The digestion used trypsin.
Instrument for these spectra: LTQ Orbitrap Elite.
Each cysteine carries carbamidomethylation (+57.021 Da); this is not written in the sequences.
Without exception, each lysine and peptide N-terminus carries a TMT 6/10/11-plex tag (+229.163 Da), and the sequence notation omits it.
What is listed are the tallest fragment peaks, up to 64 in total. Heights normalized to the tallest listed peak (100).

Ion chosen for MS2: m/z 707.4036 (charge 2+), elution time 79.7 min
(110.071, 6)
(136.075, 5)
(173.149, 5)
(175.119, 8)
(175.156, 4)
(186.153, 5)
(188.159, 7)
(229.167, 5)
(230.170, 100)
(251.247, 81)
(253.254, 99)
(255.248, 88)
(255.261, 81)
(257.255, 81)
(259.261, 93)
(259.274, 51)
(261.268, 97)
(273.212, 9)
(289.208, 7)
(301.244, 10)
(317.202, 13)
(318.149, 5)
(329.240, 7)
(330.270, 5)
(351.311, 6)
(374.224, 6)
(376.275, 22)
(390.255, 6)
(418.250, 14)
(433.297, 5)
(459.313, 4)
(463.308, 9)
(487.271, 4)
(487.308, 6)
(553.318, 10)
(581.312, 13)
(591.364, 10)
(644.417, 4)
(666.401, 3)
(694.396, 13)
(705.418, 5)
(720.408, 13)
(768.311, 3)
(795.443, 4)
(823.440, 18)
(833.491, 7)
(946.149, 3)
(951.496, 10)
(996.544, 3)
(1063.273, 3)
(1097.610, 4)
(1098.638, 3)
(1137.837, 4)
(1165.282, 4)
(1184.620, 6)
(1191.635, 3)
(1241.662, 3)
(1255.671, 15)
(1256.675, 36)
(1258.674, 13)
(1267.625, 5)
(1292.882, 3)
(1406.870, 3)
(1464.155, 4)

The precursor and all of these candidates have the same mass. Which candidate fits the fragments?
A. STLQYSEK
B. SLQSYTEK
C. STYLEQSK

Answer C: STYLEQSK.

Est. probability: 99%
Annotation: 136.075 immonium Y; 230.170 cleaved tag; 289.208 a1; 317.202 b1; 376.275 y1; 390.255 a2; 418.250 b2; 463.308 y2; 553.318 a3; 581.312 b3; 591.364 y3; 666.401 a4; 694.396 b4; 720.408 y4; 795.443 a5; 823.440 b5; 833.491 y5; 951.496 b6; 1097.610 y7